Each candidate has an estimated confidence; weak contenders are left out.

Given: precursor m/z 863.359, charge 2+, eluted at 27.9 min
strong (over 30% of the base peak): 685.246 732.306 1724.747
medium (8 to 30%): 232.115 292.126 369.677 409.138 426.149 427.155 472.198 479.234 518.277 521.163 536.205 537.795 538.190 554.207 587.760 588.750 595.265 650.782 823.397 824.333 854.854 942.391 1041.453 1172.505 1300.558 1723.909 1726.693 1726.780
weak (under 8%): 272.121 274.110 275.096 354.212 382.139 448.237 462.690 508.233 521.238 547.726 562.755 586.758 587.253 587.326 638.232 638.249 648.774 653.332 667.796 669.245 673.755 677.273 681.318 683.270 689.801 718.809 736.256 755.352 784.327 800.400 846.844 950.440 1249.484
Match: MGIHGNATC[Carbamidomethyl]VMQYDE
ID confidence: 70%
Not ruled out: another sequence or form - 30%
Precursor neutral mass: 1724.703 Da
Ions assigned:
426.149	y3
462.690	b9-H2O 2+
521.238	b10 2+
536.205	y4-H2O
554.207	y4
586.758	b11 2+
650.782	b12 2+
681.318	b7
685.246	y5
732.306	b13 2+
784.327	y6
854.854	precursor-NH3 2+
942.391	b9
1041.453	b10
1172.505	b11
1300.558	b12

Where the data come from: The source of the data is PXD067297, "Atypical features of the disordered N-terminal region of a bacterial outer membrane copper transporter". The biological material was derived from Caulobacter vibrioides NA1000. Enzyme used for proteolysis: trypsin. The mass spectrometer used for acquisition was timsTOF Pro.